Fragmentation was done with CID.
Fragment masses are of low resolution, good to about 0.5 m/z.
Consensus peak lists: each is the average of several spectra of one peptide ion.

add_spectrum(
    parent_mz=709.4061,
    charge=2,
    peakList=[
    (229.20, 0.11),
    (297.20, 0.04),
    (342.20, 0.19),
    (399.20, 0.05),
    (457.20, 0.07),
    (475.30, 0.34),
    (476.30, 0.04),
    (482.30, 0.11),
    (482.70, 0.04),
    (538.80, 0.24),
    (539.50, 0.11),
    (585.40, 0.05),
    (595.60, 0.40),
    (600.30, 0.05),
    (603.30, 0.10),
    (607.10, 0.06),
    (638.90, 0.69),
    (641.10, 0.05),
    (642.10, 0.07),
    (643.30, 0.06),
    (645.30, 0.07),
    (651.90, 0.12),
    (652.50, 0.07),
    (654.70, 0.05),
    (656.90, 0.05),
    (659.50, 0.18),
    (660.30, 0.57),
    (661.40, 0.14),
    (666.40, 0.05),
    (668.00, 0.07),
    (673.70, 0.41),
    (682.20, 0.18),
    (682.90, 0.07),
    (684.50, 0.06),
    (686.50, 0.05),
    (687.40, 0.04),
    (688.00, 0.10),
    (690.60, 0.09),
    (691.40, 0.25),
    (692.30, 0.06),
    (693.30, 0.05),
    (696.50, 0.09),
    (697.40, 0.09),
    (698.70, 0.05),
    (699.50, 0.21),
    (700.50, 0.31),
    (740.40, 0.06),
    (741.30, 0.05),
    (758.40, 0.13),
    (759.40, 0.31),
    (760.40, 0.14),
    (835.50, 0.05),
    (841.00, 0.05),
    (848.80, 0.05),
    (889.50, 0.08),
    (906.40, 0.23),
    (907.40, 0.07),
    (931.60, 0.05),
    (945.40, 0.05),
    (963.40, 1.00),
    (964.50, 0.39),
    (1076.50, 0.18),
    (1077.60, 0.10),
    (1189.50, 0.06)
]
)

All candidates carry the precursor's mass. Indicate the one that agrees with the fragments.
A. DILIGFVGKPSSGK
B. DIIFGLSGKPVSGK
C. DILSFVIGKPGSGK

A, which is DILIGFVGKPSSGK.

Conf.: 0.99
Explained peaks: y5 at 475.30; y6 at 603.30; y7 at 660.30; y8 at 759.40; y9 at 906.40; y10 at 963.40; y10^2+ at 482.30; y11 at 1076.50; y11^2+ at 538.80; y12^2+ at 595.60; y13^2+ at 651.90; b2 at 229.20; b3 at 342.20; b6 at 659.50; b7 at 758.40; y5-H2O at 457.20; y6-H2O at 585.40; y9-NH3 at 889.50; y10-H2O at 945.40; b7-H2O at 740.40; precursor-H2O^2+ at 700.50; y5 isotope at 476.30; y7 isotope at 661.40; y8 isotope at 760.40; y9 isotope at 907.40; y10 isotope at 964.50; y11 isotope at 1077.60